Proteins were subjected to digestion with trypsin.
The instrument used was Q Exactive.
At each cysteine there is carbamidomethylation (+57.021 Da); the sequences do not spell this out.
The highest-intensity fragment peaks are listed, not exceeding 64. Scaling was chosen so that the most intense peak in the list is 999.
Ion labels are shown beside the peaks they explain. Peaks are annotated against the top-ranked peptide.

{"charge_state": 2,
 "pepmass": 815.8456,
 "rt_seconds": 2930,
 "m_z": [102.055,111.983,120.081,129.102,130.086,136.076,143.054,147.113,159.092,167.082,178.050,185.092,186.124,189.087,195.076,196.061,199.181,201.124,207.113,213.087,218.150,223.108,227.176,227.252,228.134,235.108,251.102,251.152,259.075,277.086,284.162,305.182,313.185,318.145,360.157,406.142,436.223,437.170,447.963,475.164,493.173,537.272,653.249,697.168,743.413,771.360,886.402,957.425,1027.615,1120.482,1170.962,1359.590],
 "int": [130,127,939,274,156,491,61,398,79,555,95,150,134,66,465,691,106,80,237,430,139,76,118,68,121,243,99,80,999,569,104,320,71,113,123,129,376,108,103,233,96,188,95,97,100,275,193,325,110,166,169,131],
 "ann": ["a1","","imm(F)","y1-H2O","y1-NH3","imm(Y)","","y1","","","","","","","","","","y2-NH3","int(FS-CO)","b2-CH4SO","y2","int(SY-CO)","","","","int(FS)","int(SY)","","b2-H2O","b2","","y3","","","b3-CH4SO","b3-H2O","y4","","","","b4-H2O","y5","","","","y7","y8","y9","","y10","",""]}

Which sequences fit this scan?
EM[+15.9949]FSYADSFTMSAK
P(correct): 0.99

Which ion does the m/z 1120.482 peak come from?
The m/z 1120.482 peak is y10, meaning the last 10 residues (YADSFTMSAK), charge 1+.